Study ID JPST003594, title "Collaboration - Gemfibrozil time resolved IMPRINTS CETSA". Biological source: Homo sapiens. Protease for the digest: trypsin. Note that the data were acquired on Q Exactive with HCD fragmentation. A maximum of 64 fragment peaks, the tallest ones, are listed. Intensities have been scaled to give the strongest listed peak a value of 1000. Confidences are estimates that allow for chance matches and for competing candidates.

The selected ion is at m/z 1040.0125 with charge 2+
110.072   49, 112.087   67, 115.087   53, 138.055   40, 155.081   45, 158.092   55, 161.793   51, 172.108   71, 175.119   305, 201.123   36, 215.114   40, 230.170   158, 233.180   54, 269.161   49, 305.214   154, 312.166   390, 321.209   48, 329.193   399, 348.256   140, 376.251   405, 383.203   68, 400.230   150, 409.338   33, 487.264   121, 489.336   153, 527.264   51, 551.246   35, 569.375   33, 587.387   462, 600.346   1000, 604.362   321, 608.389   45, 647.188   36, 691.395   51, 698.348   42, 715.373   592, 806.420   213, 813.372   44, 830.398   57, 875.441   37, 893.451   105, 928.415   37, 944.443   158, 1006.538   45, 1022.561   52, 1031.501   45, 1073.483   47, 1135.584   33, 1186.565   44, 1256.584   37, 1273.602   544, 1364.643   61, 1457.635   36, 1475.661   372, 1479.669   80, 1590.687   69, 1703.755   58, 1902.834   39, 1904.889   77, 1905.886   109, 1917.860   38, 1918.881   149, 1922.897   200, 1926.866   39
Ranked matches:
#1 [+304.2071]-ALDSN[+0.9840]SLENDDLSAPGR, almost certain, 99%
Modifications: a TMTpro tag on the N-terminus and deamidation on N5 | Elemental formula: C79[13C]7H140N22[15N]2O35 | Share of listed intensity explained: 78% | Bonds covered: 15 of 16 | Protein match: Leucine-rich repeat flightless-interacting protein 1 (LRRFIP1, Q32MZ4) | Protein positions: 763-779 | Species: Homo sapiens | Order taken from the database: P15-G16
Marked peaks:
175.12 y1
329.19 y3
400.23 y4
487.26 y5
600.35 y6
715.37 y7
830.40 y8
944.44 y9
1073.48 y10
1186.57 y11
1273.60 y12
1475.66 y14
1590.69 y15
376.25 b1
489.34 b2
604.36 b3
691.40 b4
806.42 b5
893.45 b6
1006.54 b7
1135.58 b8
1364.64 b10
1479.67 b11
1904.89 b16
158.09 y1-17
215.11 y2-17
312.17 y3-17
383.20 y4-17
698.35 y7-17
813.37 y8-17
1256.58 y12-17
875.44 b6-18
348.26 a1
1031.50 precursor-17^2+
155.08 internal PG
201.12 internal SL
112.09 imm(R-17)
305.21 whole tag
1905.89 b16 13C